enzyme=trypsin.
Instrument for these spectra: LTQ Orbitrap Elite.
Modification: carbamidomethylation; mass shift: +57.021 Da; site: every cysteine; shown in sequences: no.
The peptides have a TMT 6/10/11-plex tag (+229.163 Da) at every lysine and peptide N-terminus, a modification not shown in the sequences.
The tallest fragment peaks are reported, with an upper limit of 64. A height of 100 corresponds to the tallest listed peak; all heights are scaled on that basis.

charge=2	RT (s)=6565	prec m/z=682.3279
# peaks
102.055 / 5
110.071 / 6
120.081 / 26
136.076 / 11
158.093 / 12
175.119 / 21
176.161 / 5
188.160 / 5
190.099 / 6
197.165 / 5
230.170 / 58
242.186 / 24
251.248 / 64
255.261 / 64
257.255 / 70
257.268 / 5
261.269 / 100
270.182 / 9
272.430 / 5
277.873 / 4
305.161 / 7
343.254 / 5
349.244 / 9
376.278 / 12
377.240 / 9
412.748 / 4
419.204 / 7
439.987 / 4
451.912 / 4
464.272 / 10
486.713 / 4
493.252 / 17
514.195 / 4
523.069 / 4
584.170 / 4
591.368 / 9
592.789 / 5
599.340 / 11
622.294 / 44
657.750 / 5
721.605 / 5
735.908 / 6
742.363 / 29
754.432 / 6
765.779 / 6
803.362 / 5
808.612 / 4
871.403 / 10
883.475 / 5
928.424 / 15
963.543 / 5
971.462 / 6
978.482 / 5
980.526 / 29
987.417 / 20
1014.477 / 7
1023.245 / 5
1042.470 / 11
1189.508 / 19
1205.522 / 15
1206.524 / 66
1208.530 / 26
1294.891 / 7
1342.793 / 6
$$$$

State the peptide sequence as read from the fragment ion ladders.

At charge 2+, a precursor m/z of 682.3279 gives a neutral mass of 1362.641 Da.

y ladder, starting at 19.018 for water plus a proton, read from the C-terminus:
y1 175.119: +156.101 = R
y? 493.252: +318.133 = residues left unassigned
y? 622.294: +129.042 = E
y? 987.417: +365.123 = residues left unassigned
Going from the last y ion to the whole peptide (MH+): 376.23 = F with the terminal +229.16

For the b series, read from the N-terminus and start from a proton (1.007):
b1 377.240: +376.233 = F with the terminal +229.16
b2 464.272: +87.032 = S
b4 742.363: +278.091 = possibly D + Y, or F + M, or M + M(+15.99) (order not shown)
b5 871.403: +129.040 = E
b6 928.424: +57.021 = G
b7 1042.470: +114.046 = N
Whole peptide (MH+, less water) minus the last b ion: 303.17 = possibly F + R (order not shown)

Across the two ladders, b 1042.470 to the complement of y 175.119: 147.07 = F

Putting the steps together: FS[278.091]EGNFR. This is not a full sequence.

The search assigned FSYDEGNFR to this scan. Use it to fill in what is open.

278.091 = YD (calculated 278.090)
Total: 1362.641 Da calculated, 1362.641 Da from the precursor.

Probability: 0.99
Ion assignments:
* 175.119 = y1
* 493.252 = y4
* 622.294 = y5
* 987.417 = y8
* 377.240 = b1
* 464.272 = b2
* 742.363 = b4
* 871.403 = b5
* 928.424 = b6
* 1042.470 = b7
* 158.093 = y1-NH3
* 305.161 = y2-NH3
* 419.204 = y3-NH3
* 349.244 = a1
* 599.340 = a3
* 1014.477 = a7
* 102.055 = immonium E
* 120.081 = immonium F
* 136.076 = immonium Y
* 230.170 = whole tag